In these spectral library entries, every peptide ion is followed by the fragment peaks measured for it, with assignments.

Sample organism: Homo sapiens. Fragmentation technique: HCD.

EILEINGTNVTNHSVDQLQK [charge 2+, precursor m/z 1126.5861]
147.113   7.95 <y1+> | 197.130   7.79 | 204.135   7.00 | 215.141   38.48 <a2+> | 225.124   6.90 <b2-H2O+> | 240.135   9.52 | 242.151   18.68 <internal QL> | 243.135   100.00 <b2+> | 244.130   27.23 | 257.162   17.32 <y2-H2O+>
258.146   37.70 <y2-NH3+> | 275.172   25.02 <y2+> | 338.210   32.53 <b3-H2O+> | 356.219   49.45 <b3+> | 361.157   6.35 | 372.179   15.45 | 388.257   31.54 <y3+> | 448.261   7.23 | 457.266   6.03 <a4+> | 467.256   35.77 <b4-H2O+>
485.264   80.85 <b4+> | 499.290   17.16 <y4-NH3+> | 516.317   54.68 <y4+> | 535.294   8.06 | 598.349   19.34 <b5+> | 631.345   31.59 <y5+> | 751.410   7.11 <b7-H2O+> | 770.899   13.49 <y14++> | 817.448   40.77 <y7+> | 827.913   29.64 <y15++>
852.449   6.52 <b8-H2O+> | 877.442   6.16 | 884.465   45.36 <y16++> | 884.954   24.01 | 931.458   6.59 | 940.478   9.13 <y17-NH3++> | 948.977   40.17 <y17++> | 954.508   36.25 <y8+> | 997.015   7.51 <y18-NH3++> | 1005.520   41.64 <y18++>
1067.567   6.93 | 1068.545   20.40 <y9+> | 1083.577   5.95 <b10+> | 1108.568   9.07 | 1109.071   34.60 | 1117.582   92.29 <precursor-H2O++> | 1169.591   51.24 <y10+> | 1268.664   22.95 <y11+> | 1382.721   34.62 <y12+> | 1435.749   7.78 <b13+>
1483.752   19.58 <y13+> | 1522.773   6.68 <b14+> | 1523.765   19.43 <y14-NH3+> | 1540.799   45.20 <y14+> | 1603.813   7.71 <b15-H2O+> | 1620.815   6.22 | 1621.814   8.78 <b15+> | 1637.808   17.32 <y15-NH3+> | 1654.835   76.81 <y15+> | 1655.802   30.88
1736.869   17.69 <b16+> | 1767.901   16.99 <y16+> | 1864.926   7.33 <b17+> | 1977.992   18.53 <b18+>
Posterior probability: 0.99

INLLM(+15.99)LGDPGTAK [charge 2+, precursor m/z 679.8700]
120.081   18.41 | 129.102   12.03 <y1-H2O+> | 136.076   9.52 | 147.113   3.84 <y1+> | 175.119   3.29 | 183.113   3.10 | 191.118   8.44 | 200.140   5.00 <a2+> | 218.149   3.96 <y2+> | 219.114   14.20
228.135   57.23 <b2+> | 235.145   3.41 | 263.139   3.39 | 341.219   49.17 <b3+> | 374.213   3.68 <internal LLM(+15.99)> | 395.205   3.40 | 409.284   3.78 | 439.197   2.97 | 454.303   10.59 <b4+> | 473.210   4.10
473.273   100.00 <y5+> | 488.257   8.70 <internal NLLM(+15.99)> | 509.767   8.75 <y10++> | 510.256   3.26 | 566.308   13.29 <y11++> | 584.306   8.23 <b5-NH3+> | 588.301   3.93 <y6+> | 591.329   19.08 <y12-CH4SO++> | 601.338   18.23 <b5+> | 606.653   11.33
623.330   7.70 <y12++> | 645.322   45.41 <y7+> | 647.875   16.42 <precursor-CH4SO++> | 654.301   2.93 | 662.354   3.28 | 671.363   8.78 <precursor-NH3++> | 677.342   3.08 | 695.271   3.08 | 705.368   12.21 | 706.381   3.02
714.422   12.24 <b6+> | 758.408   39.28 <y8+> | 776.405   12.52 | 808.905   3.21 | 818.442   3.42 | 824.422   4.53 | 825.399   3.95 | 825.733   7.51 | 826.065   3.59 | 829.911   3.08
841.442   2.99 <y9-CH4SO+> | 843.926   3.62 | 847.441   10.86 | 852.434   19.10 | 886.474   15.26 <b8+> | 905.441   67.09 <y9+> | 907.440   7.51 | 908.978   8.53 | 909.989   15.67 | 918.476   13.11
988.547   4.42 | 1018.527   43.70 <y10+> | 1131.610   15.55 <y11+> | 1256.618   10.45
Posterior probability: 0.99

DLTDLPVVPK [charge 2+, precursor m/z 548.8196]
120.082   2.27 | 129.103   4.90 <y1-H2O+> | 130.087   2.56 <y1-NH3+> | 141.103   3.26 | 147.114   6.54 <y1+> | 156.103   1.96 | 169.134   3.49 <internal PV-CO> | 173.075   3.07 | 181.098   1.79 | 181.977   6.51
183.114   4.27 | 183.973   1.99 | 184.097   1.79 | 189.088   2.23 <internal TD-CO> | 197.130   9.39 <internal PV> | 199.109   1.66 | 201.124   100.00 <a2+> | 205.047   1.97 | 217.083   5.91 <internal TD> | 226.156   6.78 <y2-H2O+>
229.119   30.47 <b2+> | 244.167   53.37 <y2+> | 268.203   1.98 | 281.046   11.29 | 283.041   3.98 | 284.162   3.24 | 296.198   11.35 <internal PVV> | 309.041   4.43 | 310.177   2.80 | 310.214   2.75 <internal LPV>
311.037   1.59 | 312.157   4.26 <b3-H2O+> | 326.173   1.85 <internal DLP> | 328.168   2.32 | 330.168   8.24 <b3+> | 343.235   9.09 <y3+> | 346.177   4.25 | 384.720   9.36 | 409.283   2.89 <internal LPVV> | 411.226   2.20
425.241   5.74 <internal DLPV> | 427.177   4.46 | 431.268   1.99 | 445.195   6.86 <b4+> | 459.264   3.14 | 512.272   4.11 | 524.310   5.32 | 526.290   7.51 | 539.358   35.55 <y5+> | 539.814   4.97 <precursor-H2O++>
540.269   2.75 <b5-H2O+> | 558.278   2.79 <b5+> | 570.333   2.71 | 594.331   1.77 | 597.362   2.76 | 607.350   1.94 | 625.358   9.48 | 652.443   16.56 <y6+> | 671.382   3.41 | 736.388   2.92 <b7-H2O+>
767.470   16.75 <y7+> | 768.438   21.97 | 835.462   3.26 <b8-H2O+> | 868.518   37.92 <y8+>
Posterior probability: 0.99

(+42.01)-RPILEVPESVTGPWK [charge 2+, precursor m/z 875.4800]
110.072   8.98 | 120.082   51.93 | 127.087   8.41 <internal GP-CO> | 129.103   47.06 <y1-H2O+> | 130.087   21.06 <y1-NH3+> | 136.076   67.16 | 147.113   48.87 <y1+> | 155.082   18.93 <internal GP> | 157.098   9.99 | 159.092   19.91 <W immonium>
159.113   23.53 <internal SV-CO> | 169.098   21.10 <internal SV-H2O> | 175.119   27.85 | 183.150   25.82 <internal PI-CO> | 187.108   8.96 <internal SV> | 199.120   75.67 <b1+> | 201.124   21.04 <internal VT> | 211.145   9.18 <internal PI> | 213.086   8.71 | 226.119   10.17
256.145   8.99 <internal PW-CO> | 268.166   22.03 | 284.139   20.29 <internal PW> | 310.175   9.09 | 430.245   58.84 <y3+> | 453.274   8.41 <internal PILE> | 487.268   59.52 <y4+> | 588.312   100.00 <y5+> | 617.324   30.30 | 651.383   38.86 <b5+>
698.858   8.61 | 750.454   82.38 <b6+> | 766.402   8.50 | 768.431   37.10 | 774.411   21.26 <y7+> | 788.426   8.55 | 853.966   10.15 | 866.470   28.76 <precursor-H2O++> | 869.789   9.20 | 884.460   20.64
931.489   21.19 | 976.547   23.85 <b8+> | 977.538   8.14 | 1000.510   68.04 <y9+> | 1002.506   8.79 | 1013.796   17.29 | 1014.148   8.08 | 1051.614   38.69 | 1062.485   15.26 | 1062.822   10.70
1063.164   24.66 | 1063.551   20.77 | 1099.563   22.45 | 1134.673   35.27 | 1162.652   40.04 <b10+> | 1229.619   18.32 | 1233.641   20.19 | 1236.708   19.44 | 1263.695   47.04 <b11+> | 1293.727   9.37
1320.722   60.16 <b12+> | 1322.707   14.21 | 1551.846   54.72 <y14+> | 1603.852   20.97 <b14+>
Posterior probability: 0.99

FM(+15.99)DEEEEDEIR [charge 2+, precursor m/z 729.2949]
119.507   1.31 | 120.082   33.98 <F immonium> | 129.103   3.69 | 136.076   1.36 | 147.114   1.90 | 157.063   2.63 | 175.120   13.01 <y1+> | 186.094   1.90 | 203.119   9.97 | 214.087   77.05
216.100   2.36 | 231.114   13.66 <b2-CH4SO+> | 260.738   2.10 | 263.071   4.49 <internal M(+15.99)D> | 278.086   2.98 | 288.204   11.30 <y2+> | 294.953   3.98 | 295.112   22.86 <b2+> | 328.121   2.71 | 376.159   3.20
410.141   11.16 <b3+> | 417.248   5.78 <y3+> | 473.115   2.47 | 519.140   3.07 | 532.276   12.87 <y4+> | 539.183   3.59 <b4+> | 568.297   3.12 | 629.320   4.81 | 653.015   3.41 | 655.761   8.63 <y10++>
661.318   15.99 <y5+> | 694.312   2.95 | 697.295   25.66 <precursor-CH4SO++> | 697.797   25.73 <precursor-CH4SO++ 13C> | 719.376   4.18 | 766.828   2.77 | 772.374   4.18 | 790.356   20.74 <y6+> | 847.431   3.21 | 891.460   3.58
901.398   9.72 <y7-H2O+> | 914.505   4.27 | 919.403   35.40 <y7+> | 1048.453   17.81 <y8+> | 1145.473   5.67 <y9-H2O+> | 1163.475   100.00 <y9+> | 1186.916   3.26 | 1216.662   3.55
Posterior probability: 0.99